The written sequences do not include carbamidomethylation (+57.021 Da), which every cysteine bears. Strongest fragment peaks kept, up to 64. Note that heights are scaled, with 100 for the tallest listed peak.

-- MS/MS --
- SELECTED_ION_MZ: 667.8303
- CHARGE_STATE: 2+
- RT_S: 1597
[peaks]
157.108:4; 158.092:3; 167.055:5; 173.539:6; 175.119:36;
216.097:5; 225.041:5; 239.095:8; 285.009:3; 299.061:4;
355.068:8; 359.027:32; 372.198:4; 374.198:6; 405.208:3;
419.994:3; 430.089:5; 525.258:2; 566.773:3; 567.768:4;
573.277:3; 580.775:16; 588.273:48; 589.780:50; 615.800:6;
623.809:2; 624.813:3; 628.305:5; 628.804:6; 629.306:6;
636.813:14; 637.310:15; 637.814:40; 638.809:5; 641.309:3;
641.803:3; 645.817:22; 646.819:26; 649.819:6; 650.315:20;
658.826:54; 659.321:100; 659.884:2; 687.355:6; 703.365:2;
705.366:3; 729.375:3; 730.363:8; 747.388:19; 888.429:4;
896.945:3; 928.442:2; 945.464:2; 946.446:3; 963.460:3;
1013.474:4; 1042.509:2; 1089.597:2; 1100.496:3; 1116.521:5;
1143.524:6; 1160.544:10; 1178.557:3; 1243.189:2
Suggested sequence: SQRTDWRTER
Conf.: 95%
Close rivals: none close
Mods: none
Monoisotopic mass: 1333.6487 Da
Explained intensity: 48%
Cleavages seen: 5 of 9
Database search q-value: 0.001
Order not fixed by the main ion series: S1-Q2, T4-D5, W6-R7, T8-E9
Fragment ions: 659.321 [parent-NH3++] | 658.826 [parent-H2O++] | 588.273 [b5] | 175.119 [y1] | 747.388 [y5] | 580.775 [b9++] | 1160.544 [b9] | 730.363 [y5-NH3] | 615.800 [y9-NH3++] | 1143.524 [b9-NH3] | 374.198 [y5++] | 216.097 [b2] | 372.198 [b3] | 157.108 [y1-H2O] | 158.092 [y1-NH3] | 405.208 [y3] | 573.277 [internal WRTE] | 729.375 [y5-H2O] | 963.460 [y7]

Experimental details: Proteolysis: trypsin. MS used: Orbitrap Fusion.